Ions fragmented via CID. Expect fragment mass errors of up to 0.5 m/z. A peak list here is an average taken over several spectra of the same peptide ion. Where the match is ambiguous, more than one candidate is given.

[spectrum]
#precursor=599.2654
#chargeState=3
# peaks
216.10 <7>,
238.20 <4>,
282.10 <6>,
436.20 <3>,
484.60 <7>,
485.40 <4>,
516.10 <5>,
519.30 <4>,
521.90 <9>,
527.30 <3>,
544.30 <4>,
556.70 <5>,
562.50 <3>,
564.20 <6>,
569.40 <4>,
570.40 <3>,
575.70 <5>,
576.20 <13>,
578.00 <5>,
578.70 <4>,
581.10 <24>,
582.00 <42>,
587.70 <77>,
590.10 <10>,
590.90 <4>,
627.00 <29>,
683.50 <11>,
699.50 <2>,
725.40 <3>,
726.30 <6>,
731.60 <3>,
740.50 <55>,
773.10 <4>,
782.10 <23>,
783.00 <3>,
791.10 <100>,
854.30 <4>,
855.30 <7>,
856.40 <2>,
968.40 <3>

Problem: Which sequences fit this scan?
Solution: SQTNLTNC(cam)PFHDQPH
Match probability: 99%

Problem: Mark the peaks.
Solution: 216.10 (b(2)), 519.30 (y(8)^2+), 521.90 (y(13)-18^3+ or y(13)-17^3+), 527.30 (b(5)-17), 544.30 (b(5)), 576.20 (y(9)^2+), 582.00 (b(10)^2+), 627.00 (y(10)^2+), 683.50 (y(11)^2+), 740.50 (y(12)^2+), 782.10 (y(13)-18^2+), 791.10 (y(13)^2+)